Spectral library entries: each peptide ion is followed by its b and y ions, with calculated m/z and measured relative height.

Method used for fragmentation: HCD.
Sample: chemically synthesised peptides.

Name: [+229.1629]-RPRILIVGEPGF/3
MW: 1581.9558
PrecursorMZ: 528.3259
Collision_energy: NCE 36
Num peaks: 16
166.09 16 y1+
223.11 5 y2+
320.16 28 y3+
320.22 1 b3++
376.76 1 b4++
386.27 4 b1+
433.30 6 b5++
489.84 13 b6++
539.38 10 b7++
567.89 33 b8++
632.41 100 b9++
680.93 6 b10++
709.45 21 b11++
978.68 1 b6+
1134.77 1 b8+
1263.81 1 b9+

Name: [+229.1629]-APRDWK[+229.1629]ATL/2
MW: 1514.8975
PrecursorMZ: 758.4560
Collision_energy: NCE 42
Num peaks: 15
301.21 100 b1+
335.20 5 b4++
398.26 5 b2+
428.24 3 b5++
554.36 18 b3+
606.87 16 b6++
608.36 14 y8++
642.38 15 b7++
661.44 16 y4+
669.39 54 b4+
692.91 17 b8++
847.52 30 y5+
855.47 14 b5+
962.55 9 y6+
1215.70 13 y8+

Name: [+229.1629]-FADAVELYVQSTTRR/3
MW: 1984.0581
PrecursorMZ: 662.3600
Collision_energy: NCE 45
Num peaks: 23
175.12 45 y1+
310.68 1 y5++
331.22 2 y2+
374.71 2 y6++
377.24 15 b1+
424.24 3 y7++
432.27 2 y3+
448.28 12 b2+
505.77 1 y8++
533.32 1 y4+
562.31 6 y9++
563.30 100 b3+
620.35 3 y5+
634.34 97 b4+
711.89 3 y12++
733.41 53 b5+
748.41 4 y6+
847.47 3 y7+
862.45 69 b6+
975.53 14 b7+
1010.54 2 y8+
1138.60 2 b8+
1237.67 1 b9+

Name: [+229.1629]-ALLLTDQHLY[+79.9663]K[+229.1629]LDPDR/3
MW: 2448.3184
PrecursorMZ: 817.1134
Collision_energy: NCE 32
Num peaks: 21
175.12 27 y1+
301.21 6 b1+
387.20 100 y3+
414.29 9 b2+
502.23 3 y4+
527.38 8 b3+
561.33 3 b8++
608.30 2 y7++
617.87 2 b9++
640.46 6 b4+
664.84 3 y8++
733.37 3 y9++
739.39 2 b10++
741.51 3 b5+
797.40 7 y10++
856.53 19 b6+
918.02 2 b11++
974.56 3 b12++
984.59 4 b7+
1032.07 50 b13++
1138.11 6 b15++

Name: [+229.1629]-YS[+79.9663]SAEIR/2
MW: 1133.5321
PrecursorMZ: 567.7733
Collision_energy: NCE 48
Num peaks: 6
175.12 100 y1+
288.20 89 y2+
393.23 18 b1+
417.25 2 y3+
488.28 3 y4+
575.31 5 y5+

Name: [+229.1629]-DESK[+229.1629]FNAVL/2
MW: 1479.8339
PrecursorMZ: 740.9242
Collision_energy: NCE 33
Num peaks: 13
231.17 1 y2+
345.20 8 b1+
459.77 6 b4++
474.24 6 b2+
533.30 8 b5++
561.27 2 b3+
590.32 36 b6++
625.84 86 b7++
675.38 100 b8++
918.53 1 b4+
920.58 1 y6+
1007.61 4 y7+
1136.65 3 y8+